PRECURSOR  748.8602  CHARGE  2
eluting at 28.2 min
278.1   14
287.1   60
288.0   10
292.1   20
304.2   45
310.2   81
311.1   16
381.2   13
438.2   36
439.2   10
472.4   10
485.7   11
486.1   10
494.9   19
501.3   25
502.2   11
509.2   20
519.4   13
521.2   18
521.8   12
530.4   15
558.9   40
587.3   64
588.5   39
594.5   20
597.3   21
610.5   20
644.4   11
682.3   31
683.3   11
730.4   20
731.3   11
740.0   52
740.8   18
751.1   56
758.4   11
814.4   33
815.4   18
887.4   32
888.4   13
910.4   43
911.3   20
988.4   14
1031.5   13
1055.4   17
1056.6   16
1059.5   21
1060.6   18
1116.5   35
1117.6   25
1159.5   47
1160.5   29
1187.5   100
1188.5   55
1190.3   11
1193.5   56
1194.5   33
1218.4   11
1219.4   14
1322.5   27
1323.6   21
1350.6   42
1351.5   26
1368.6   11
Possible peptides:
1. FRPADGNETAGAYK, 99%
Modifications: none | Precursor error: +0.2 ppm | Share of listed intensity explained: 62% | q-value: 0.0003 | Neutral mass: 1495.706 Da | Termini: one end was not made by the enzyme | Order not fixed by the main ion series: F1-R2, P3-A4
Fragment ions:
ion	m/z
b2-NH3+	287.1
y2-H2O+	292.1
b2+	304.2
y2+	310.2
y3+	381.2
y4+	438.2
y4+ isotope	439.2
b4+	472.4
b9++	494.9
y5+	509.2
b10++	530.4
b11++	558.9
b5+	587.3
y12++	597.3
b6+	644.4
precursor-H2O++	740.0
b7+	758.4
b8+	887.4
b8+ isotope	888.4
y9+	910.4
y9+ isotope	911.3
b9+	988.4
a10+	1031.5
b10+	1059.5
b11+	1116.5
b11+ isotope	1117.6
b12+	1187.5
b12+ isotope	1188.5
y12+	1193.5
y12+ isotope	1194.5
b13+	1350.6
b13+ isotope	1351.5

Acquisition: The sample analysed here came from Arabidopsis thaliana. Proteolysis was carried out with trypsin. Spectra from Orbitrap Fusion, fragmentation method HCD. Fragment m/z values are accurate only to about 0.5.